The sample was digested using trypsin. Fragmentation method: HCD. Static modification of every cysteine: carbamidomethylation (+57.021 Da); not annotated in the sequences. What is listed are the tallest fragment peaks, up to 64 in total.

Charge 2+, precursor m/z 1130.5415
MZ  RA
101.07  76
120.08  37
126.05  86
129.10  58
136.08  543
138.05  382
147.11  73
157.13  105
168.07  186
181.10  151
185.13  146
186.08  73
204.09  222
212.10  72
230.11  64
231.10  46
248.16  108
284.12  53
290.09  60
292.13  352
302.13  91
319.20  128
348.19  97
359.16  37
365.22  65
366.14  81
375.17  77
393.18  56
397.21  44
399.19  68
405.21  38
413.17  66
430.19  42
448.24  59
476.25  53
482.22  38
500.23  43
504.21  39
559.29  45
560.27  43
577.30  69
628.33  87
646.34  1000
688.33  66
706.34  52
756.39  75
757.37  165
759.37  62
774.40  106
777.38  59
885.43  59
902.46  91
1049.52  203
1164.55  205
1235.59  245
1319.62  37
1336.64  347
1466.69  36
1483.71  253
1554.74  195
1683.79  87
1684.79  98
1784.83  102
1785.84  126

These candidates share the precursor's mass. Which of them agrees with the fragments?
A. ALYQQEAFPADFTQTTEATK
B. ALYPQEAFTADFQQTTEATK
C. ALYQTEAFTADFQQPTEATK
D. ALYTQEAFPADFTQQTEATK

Best fit: C
Matched ions (b and y): 8 for A, 6 for B, 21 for C and 13 for D.

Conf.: 99%
Peaks accounted for: 147.11 is y1 | 248.16 is y2 | 319.20 is y3 | 448.24 is y4 | 646.34 is y6 | 774.40 is y7 | 902.46 is y8 | 1049.52 is y9 | 1164.55 is y10 | 1235.59 is y11 | 1336.64 is y12 | 1483.71 is y13 | 1554.74 is y14 | 1683.79 is y15 | 1784.83 is y16 | 185.13 is b2 | 348.19 is b3 | 476.25 is b4 | 577.30 is b5 | 706.34 is b6 | 777.38 is b7 | 129.10 is y1-H2O | 628.33 is y6-H2O | 756.39 is y7-H2O | 757.37 is y7-NH3 | 885.43 is y8-NH3 | 1319.62 is y12-NH3 | 559.29 is b5-H2O | 560.27 is b5-NH3 | 688.33 is b6-H2O | 759.37 is b7-H2O | 157.13 is a2 | 212.10 is int(QT-H2O) | 230.11 is int(QT) | 231.10 is int(TE) | 284.12 is int(TEA-H2O) | 292.13 is int(YQ) | 302.13 is int(TEA) | 359.16 is int(QTE) | 375.17 is int(YQT-H2O) | 393.18 is int(YQT) | 399.19 is int(PTEA) | 405.21 is int(LYQ) | 430.19 is int(QTEA) | 500.23 is int(PTEAT) | 101.07 is immonium Q | 120.08 is immonium F | 136.08 is immonium Y | 1684.79 is y15 isotope | 1785.84 is y16 isotope